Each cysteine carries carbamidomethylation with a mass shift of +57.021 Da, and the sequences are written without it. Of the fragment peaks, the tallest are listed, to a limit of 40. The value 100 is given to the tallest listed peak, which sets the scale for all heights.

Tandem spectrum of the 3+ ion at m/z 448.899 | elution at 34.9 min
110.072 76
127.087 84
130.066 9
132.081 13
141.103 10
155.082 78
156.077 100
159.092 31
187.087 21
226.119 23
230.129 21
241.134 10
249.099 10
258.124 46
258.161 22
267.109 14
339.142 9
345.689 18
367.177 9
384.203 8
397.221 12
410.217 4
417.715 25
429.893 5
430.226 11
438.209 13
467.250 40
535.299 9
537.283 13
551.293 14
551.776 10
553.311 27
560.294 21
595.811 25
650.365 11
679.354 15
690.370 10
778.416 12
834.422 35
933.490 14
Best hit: GPAWVGSHGVLQH (0.99)
Modifications: none; Formula: C61H89N19O16; Calculated mass: 1343.6735 Da; Share of listed intensity explained: 77%; Bond coverage: 9 of 12; Residues whose order the peaks leave open: G6-S7, G9-V10, L11-Q12
Ions assigned:
110.072: imm(H)
127.087: a2+
155.082: b2+
156.077: y1+
159.092: imm(W)
226.119: b3+
230.129: internal AW-CO
258.124: internal AW
267.109: y2-NH3+
339.142: internal GSHG
345.689: y6++
397.221: y3+
417.715: y8++
429.893: y12+++
467.250: y9++
551.776: y10-NH3++
553.311: y5+
560.294: y10++
595.811: y11++
690.370: y6+
834.422: y8+
933.490: y9+

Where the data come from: The biological material was derived from Homo sapiens. Precursor fragmentation: HCD.